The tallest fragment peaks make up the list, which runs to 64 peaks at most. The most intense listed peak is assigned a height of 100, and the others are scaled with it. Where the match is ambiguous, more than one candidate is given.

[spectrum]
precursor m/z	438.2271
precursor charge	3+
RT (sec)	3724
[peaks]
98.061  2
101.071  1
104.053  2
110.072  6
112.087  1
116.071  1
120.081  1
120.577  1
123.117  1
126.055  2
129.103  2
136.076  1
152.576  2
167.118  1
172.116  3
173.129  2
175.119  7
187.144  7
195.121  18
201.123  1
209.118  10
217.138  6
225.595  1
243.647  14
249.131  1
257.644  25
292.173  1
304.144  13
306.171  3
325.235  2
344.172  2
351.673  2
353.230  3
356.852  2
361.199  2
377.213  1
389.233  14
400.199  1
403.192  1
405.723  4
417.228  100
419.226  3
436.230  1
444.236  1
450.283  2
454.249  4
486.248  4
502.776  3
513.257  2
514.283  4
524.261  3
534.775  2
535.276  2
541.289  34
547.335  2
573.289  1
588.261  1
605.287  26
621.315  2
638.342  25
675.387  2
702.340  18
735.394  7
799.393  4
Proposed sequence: RM[Oxidation]LPPPPM[Oxidation]WR 99%
Modifications: oxidation on M2 and oxidation on M8; Chemical formula: C59H93N17O13S2; Precursor error: +1.1 ppm; Protein match: RNA-binding protein with serine-rich domain 1 (RNPS1, Q15287); Species: Homo sapiens
Peak identities: 417.228 b3, 541.289 y4-CH4SO, 605.287 y4, 638.342 y5-CH4SO, 257.644 b4^2+, 702.340 y5, 389.233 a3, 304.144 b2, 209.118 b3^2+, 735.394 y6-CH4SO, 175.119 y1, 514.283 b4, 799.393 y6, 353.230 b3-CH4SO, 306.171 b5^2+, 351.673 y5^2+, 361.199 y2, 152.576 b2^2+, 104.053 immonium M, 344.172 y2-NH3, 547.335 b5-CH4SO, 450.283 b4-CH4SO, 400.199 y6^2+, 444.236 y3-CH4SO, 112.087 immonium R-NH3, 249.131 b4-NH3^2+, 588.261 y4-NH3

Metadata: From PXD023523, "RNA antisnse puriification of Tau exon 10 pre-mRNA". The specimen is from Homo sapiens. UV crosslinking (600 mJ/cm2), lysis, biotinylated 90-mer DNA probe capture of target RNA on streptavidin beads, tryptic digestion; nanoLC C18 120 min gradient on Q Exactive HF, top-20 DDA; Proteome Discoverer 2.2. Conditions of this sample: strain: SH-SY5Y; material: cells; genotype: stably expressing Tau minigene; treatment: GAPDH mRNA probe pull-down (control); extract: RNA antisense purification after UV crosslinking. Proteins were proteolysed with trypsin. Fragmentation by HCD; spectra measured on Q Exactive HF.